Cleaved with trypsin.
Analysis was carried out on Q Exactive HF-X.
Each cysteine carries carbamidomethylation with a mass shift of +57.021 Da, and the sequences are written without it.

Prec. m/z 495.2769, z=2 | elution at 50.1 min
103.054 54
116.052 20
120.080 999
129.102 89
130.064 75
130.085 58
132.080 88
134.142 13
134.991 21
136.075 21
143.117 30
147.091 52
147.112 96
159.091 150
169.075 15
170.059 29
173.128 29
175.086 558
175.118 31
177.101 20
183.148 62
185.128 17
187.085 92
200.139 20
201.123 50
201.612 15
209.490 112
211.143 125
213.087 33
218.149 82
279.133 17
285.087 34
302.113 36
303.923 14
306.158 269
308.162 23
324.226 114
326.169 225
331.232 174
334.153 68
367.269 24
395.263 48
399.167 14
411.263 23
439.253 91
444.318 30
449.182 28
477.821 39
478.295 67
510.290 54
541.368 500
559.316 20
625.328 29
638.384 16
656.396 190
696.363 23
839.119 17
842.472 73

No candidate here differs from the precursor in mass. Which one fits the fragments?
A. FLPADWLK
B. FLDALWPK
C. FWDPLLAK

The answer is C.

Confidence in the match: 99%
Fragment ions:
* 120.080 = F immonium
* 541.368 = y5+
* 306.158 = a2+
* 326.169 = int(DPL)
* 656.396 = y6+
* 331.232 = y3+
* 159.091 = W immonium
* 211.143 = int(PL)
* 324.226 = int(PLL)
* 147.112 = y1+
* 439.253 = int(DPLL)
* 129.102 = y1-H2O+
* 218.149 = y2+
* 842.472 = y7+
* 334.153 = b2+
* 183.148 = int(PL-CO)
* 130.085 = y1-NH3+
* 201.123 = y2-NH3+
* 395.263 = int(PLLA)
* 302.113 = int(WD)
* 213.087 = int(DP)
* 444.318 = y4+
* 449.182 = b3+
* 200.139 = y2-H2O+
* 185.128 = int(LA)
* 638.384 = y6-H2O+
* 399.167 = int(WDP)